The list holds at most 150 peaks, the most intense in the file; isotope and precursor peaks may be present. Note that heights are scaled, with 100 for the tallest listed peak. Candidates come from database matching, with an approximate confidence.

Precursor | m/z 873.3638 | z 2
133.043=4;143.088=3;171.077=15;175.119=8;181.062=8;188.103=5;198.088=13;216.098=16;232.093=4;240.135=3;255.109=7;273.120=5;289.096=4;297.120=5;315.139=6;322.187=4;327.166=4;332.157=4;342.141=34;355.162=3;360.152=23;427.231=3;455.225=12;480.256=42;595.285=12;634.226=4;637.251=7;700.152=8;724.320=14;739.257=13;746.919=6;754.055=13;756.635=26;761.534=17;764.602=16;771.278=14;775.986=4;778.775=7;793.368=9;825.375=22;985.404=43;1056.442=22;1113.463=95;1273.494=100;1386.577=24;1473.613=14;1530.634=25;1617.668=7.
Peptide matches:
1. [+57.0215]-ASGSLC[+57.0215]GAC[+57.0215]TEDGTFR	highly likely
Chemical formula: C68H108N22O28S2 | Calculated monoisotopic mass: 1744.7145 Da | Share of listed intensity explained: 75% | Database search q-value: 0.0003 | Protein: Pappalysin-2 (PAPPA2, Q9BXP8) | Location: 876-891 | Observed mass: 1744.713 Da | Order not fixed by the main ion series: G13-T14
Fragment assignments: 133.043: imm C(cam) | 175.119: y1+ | 188.103: a2+ | 198.088: b2-H2O+ | 216.098: b2+ | 232.093: int(SGS) | 255.109: b3-H2O+ | 273.120: b3+ | 289.096: int(C[+57.0215]GA) | 322.187: y2+ | 332.157: a4+ | 342.141: b4-H2O+ | 360.152: b4+ | 455.225: b5-H2O+ | 480.256: y4+ | 595.285: y5+ | 637.251: y11++ | 724.320: y6+ | 825.375: y7+ | 985.404: y8+ | 1056.442: y9+ | 1113.463: y10+ | 1273.494: y11+ | 1386.577: y12+ | 1473.613: y13+ | 1530.634: y14+ | 1617.668: y15+

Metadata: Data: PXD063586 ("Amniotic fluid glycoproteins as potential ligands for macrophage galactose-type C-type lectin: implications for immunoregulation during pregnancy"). The sample originates from Homo sapiens. The sample: material: amniotic fluid. The protease here was trypsin. MS used: Orbitrap Exploris 480.